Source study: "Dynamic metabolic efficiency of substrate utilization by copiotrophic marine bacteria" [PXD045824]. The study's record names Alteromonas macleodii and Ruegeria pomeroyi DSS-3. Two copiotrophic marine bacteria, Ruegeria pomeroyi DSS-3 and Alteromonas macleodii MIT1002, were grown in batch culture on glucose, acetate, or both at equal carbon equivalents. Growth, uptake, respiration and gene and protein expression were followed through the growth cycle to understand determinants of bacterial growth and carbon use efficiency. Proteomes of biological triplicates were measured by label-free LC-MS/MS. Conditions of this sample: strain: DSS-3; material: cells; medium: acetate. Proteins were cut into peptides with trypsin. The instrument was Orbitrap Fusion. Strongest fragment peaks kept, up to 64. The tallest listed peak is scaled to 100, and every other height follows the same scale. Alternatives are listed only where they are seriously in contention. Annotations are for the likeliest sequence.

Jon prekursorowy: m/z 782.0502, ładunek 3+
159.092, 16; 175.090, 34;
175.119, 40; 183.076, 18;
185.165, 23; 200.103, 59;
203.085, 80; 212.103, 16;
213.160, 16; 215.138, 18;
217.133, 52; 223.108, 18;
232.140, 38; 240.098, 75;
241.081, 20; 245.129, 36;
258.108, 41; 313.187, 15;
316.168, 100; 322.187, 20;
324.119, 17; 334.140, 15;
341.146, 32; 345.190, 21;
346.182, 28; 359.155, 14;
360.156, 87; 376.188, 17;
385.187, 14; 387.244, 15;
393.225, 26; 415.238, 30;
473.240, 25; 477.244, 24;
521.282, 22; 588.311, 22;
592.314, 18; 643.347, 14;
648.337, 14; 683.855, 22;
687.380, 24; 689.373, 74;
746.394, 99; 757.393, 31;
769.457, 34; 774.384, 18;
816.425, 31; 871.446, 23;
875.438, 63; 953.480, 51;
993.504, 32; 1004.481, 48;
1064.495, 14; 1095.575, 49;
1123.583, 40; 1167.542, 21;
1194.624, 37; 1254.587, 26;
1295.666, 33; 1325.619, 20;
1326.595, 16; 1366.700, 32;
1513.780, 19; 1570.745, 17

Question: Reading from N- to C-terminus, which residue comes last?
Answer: Arginine, R.

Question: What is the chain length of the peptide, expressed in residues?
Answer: Residue count: 21.

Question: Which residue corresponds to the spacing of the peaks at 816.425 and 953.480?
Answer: The step is 137.055; histidine (H) has residue mass 137.059 and matches it.

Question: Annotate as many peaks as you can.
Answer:
| m/z | ion |
|---|---|
| 175.119 | y1 |
| 346.182 | y3 |
| 588.311 | y5 |
| 687.380 | y6 |
| 816.425 | y7 |
| 953.480 | y8 |
| 477.244 | y8^2 |
| 1123.583 | y10 |
| 1194.624 | y11 |
| 1295.666 | y12 |
| 648.337 | y12^2 |
| 1366.700 | y13 |
| 683.855 | y13^2 |
| 1513.780 | y14 |
| 757.393 | y14^2 |
| 871.446 | y16^2 |
| 993.504 | y18^2 |
| 258.108 | b2 |
| 359.155 | b3 |
| 240.098 | b2-H2O |
| 241.081 | b2-NH3 |
| 341.146 | b3-H2O |
| 360.156 | PFD internal |
| 376.188 | FDL internal |
| 473.240 | PFDL internal |

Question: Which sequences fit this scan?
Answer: EQTPFDLFATAGIHEVLEGNR [90%]
Further peaks fit a co-eluting peptide: AMLVIDMPFASYEEGPAQAFR/3 at m/z 781.71, with b2 203.085, b3 316.168, y2 322.187, y3 393.225, b4 415.238, y4 521.282, b6 643.347, y6 689.373, y7 746.394, b7 774.384, y8 875.438, y9 1004.481, y10 1167.542, y12 1325.619